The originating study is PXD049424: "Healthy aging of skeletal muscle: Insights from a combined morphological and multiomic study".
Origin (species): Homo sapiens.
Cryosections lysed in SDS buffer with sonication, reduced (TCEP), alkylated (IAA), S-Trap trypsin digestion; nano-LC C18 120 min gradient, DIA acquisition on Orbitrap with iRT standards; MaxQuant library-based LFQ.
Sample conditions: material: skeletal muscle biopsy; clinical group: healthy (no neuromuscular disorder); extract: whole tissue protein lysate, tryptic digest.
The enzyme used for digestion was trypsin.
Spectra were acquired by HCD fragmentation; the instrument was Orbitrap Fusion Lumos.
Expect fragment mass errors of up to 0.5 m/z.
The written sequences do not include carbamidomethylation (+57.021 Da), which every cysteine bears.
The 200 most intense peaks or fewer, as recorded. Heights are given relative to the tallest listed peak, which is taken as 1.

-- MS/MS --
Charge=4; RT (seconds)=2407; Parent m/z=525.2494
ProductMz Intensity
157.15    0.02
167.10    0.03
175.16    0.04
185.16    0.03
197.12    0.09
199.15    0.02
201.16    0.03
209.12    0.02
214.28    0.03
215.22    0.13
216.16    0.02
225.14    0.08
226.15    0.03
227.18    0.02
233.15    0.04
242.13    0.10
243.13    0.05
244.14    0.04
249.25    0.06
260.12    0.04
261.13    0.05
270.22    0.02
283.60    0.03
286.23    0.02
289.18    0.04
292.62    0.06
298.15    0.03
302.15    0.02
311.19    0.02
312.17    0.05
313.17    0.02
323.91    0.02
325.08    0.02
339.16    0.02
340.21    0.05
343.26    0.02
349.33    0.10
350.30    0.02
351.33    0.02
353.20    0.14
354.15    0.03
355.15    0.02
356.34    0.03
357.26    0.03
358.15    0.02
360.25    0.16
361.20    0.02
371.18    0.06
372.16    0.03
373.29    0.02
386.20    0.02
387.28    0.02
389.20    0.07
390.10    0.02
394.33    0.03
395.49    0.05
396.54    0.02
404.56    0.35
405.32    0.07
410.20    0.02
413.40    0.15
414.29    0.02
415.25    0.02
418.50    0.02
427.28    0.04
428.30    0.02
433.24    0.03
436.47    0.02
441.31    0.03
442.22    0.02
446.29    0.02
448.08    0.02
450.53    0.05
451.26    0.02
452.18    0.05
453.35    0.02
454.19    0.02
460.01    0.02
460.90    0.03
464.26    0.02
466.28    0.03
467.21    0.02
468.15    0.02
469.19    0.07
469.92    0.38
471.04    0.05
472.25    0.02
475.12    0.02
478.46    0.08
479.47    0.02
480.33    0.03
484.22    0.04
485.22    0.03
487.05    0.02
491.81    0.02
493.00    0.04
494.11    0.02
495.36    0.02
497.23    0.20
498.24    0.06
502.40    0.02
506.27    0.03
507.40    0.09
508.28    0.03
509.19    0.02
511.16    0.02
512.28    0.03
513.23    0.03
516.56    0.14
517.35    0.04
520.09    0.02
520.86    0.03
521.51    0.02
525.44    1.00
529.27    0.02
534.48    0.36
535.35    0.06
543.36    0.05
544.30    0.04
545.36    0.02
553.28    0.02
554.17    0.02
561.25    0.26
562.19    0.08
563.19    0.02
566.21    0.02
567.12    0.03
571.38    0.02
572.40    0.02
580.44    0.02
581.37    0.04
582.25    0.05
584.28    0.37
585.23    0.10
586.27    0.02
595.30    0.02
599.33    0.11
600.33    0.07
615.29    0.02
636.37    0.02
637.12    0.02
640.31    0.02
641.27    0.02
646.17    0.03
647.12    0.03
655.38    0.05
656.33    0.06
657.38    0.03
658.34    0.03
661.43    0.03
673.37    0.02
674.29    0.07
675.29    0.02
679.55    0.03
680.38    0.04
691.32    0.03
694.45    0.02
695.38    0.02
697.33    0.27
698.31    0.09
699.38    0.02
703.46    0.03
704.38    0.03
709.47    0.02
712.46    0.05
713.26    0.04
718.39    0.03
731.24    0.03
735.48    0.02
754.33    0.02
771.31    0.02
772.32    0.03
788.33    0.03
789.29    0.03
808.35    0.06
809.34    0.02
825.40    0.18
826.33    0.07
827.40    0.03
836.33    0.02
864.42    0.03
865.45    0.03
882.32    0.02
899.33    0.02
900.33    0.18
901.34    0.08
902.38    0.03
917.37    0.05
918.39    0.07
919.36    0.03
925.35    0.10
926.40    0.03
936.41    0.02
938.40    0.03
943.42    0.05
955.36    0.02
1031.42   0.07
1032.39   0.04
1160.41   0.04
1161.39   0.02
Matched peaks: nothing assigned
What it could be: unknown